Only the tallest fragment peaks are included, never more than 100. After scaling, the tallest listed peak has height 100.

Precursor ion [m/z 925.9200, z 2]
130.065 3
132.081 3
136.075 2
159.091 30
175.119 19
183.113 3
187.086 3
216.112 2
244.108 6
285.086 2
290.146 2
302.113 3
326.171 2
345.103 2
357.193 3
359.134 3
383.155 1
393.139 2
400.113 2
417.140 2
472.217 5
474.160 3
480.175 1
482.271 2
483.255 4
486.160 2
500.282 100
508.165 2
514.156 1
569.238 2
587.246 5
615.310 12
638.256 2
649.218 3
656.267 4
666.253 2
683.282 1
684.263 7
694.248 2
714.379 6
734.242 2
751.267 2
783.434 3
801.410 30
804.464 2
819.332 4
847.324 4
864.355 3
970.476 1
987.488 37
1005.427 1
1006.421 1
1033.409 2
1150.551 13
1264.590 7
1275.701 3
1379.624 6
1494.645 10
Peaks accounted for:
| m/z | ion |
|---|---|
| 175.119 | y1 +R |
| 290.146 | y2 +D |
| 500.282 | y4 +PL |
| 615.310 | y5 +D |
| 714.379 | y6 +V |
| 801.410 | y7 +S |
| 987.488 | y8 +W |
| 1150.551 | y9 +Y |
| 1264.590 | y10 +N |
| 1379.624 | y11 +D |
| 1494.645 | y12 +D |
| 357.193 | b3 +LGW |
| 472.217 | b4 +D |
| 587.246 | b5 +D |
| 864.355 | b7 +NY |
| 482.271 | y4-H2O |
| 483.255 | y4-NH3 |
| 569.238 | b5-H2O |
| 683.282 | b6-H2O |
| 684.263 | b6-NH3 |
| 847.324 | b7-NH3 |
| 1033.409 | b8-NH3 |
| 216.112 | internal GW-CO |
| 244.108 | internal GW |
| 302.113 | internal WD |
| 326.171 | internal DPL |
| 345.103 | internal DDN |
| 359.134 | internal GWD |
| 393.139 | internal DNY |
| 417.140 | internal WDD |
| 474.160 | internal GWDD |
| 508.165 | internal DDNY |
| 136.075 | imm. Y |
| 159.091 | imm. W |
Suggested sequence: LGWDDNYWSVDPLDR, probability 99%
Modifications: none
Formula: C84H115N21O27
Precursor error: -0.9 ppm
Bond coverage: 11 of 14
Neutral mass: 1849.825 Da
Specificity: one end was not made by the enzyme

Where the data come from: This one is from Mus musculus. Recorded for this sample: strain: Pkd1 flox/flox; Pax8rtTA; TetOCre; material: primary kidney cell culture; extract: anti-Anks3 immunoprecipitate, 75 kDa gel band. Protease for the digest: trypsin. The mass spectrometer was Q Exactive Plus.